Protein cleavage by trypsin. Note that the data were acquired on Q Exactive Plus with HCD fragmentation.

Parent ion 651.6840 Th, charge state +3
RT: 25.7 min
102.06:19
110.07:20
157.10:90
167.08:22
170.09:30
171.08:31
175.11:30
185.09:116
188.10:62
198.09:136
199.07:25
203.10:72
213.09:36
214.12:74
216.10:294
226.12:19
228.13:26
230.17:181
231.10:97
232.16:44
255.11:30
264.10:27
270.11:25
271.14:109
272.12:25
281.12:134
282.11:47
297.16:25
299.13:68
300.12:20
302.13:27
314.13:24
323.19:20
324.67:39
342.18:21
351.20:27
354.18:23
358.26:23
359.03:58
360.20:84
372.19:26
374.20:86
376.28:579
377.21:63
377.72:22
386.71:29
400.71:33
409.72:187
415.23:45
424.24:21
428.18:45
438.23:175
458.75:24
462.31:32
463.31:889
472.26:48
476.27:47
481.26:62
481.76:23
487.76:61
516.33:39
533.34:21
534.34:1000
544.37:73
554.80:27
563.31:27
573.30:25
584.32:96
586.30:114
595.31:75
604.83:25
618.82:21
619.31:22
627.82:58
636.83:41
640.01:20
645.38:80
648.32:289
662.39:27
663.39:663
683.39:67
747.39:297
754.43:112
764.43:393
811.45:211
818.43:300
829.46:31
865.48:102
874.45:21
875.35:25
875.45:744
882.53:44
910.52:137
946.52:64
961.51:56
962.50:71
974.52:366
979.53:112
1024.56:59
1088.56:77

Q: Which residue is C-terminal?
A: The residue is lysine (K).

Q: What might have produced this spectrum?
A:
* [+229.1629]-M[+15.9949]VGDVAGVNTTEASK[+229.1629] (prob. 99%)

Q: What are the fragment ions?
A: [(102.06, "imm. E"), (157.10, "internal-VG"), (175.11, "internal-TT-CO"), (185.09, "internal-TT-H2O"), (188.10, "internal-NT-CO"), (198.09, "internal-NT-H2O"), (203.10, "internal-TT"), (213.09, "internal-TE-H2O"), (214.12, "internal-VN"), (216.10, "internal-NT"), (228.13, "internal-VAG"), (230.17, "cleaved tag"), (231.10, "internal-TE"), (232.16, "y2²⁺"), (271.14, "internal-GVN"), (272.12, "internal-VGD"), (302.13, "internal-TEA"), (323.19, "y4-H2O²⁺"), (342.18, "internal-AGVN"), (358.26, "y1-H2O"), (372.19, "internal-GVNT"), (376.28, "y1"), (377.21, "b1"), (424.24, "y6-H2O²⁺"), (463.31, "y2"), (476.27, "b2"), (481.26, "y7-H2O²⁺"), (481.76, "y7-NH3²⁺"), (516.33, "y3-H2O"), (534.34, "y3"), (584.32, "b4-CH4SO"), (645.38, "y4-H2O"), (648.32, "b4"), (663.39, "y4"), (683.39, "b5-CH4SO"), (747.39, "b5"), (754.43, "b6-CH4SO"), (764.43, "y5"), (811.45, "b7-CH4SO"), (818.43, "b6"), (865.48, "y6"), (875.45, "b7"), (910.52, "b8-CH4SO"), (946.52, "a8"), (961.51, "y7-H2O"), (962.50, "y7-NH3"), (974.52, "b8"), (979.53, "y7"), (1024.56, "b9-CH4SO"), (1088.56, "b9")]

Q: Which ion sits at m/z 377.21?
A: The peak at m/z 377.21 is assigned to b1, which represents the first residue (M), charge 1+.

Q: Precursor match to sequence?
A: The m/z calculates to 651.6836, so the error is +0.6 ppm.

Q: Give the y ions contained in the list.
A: y1, y2, y3, y4, y5, y6 and y7.

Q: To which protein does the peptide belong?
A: pyruvate carboxylase (E8L03_04525, A0ABX6NCB6), residues 701 to 715 (not unique: other genes encoding it, 1).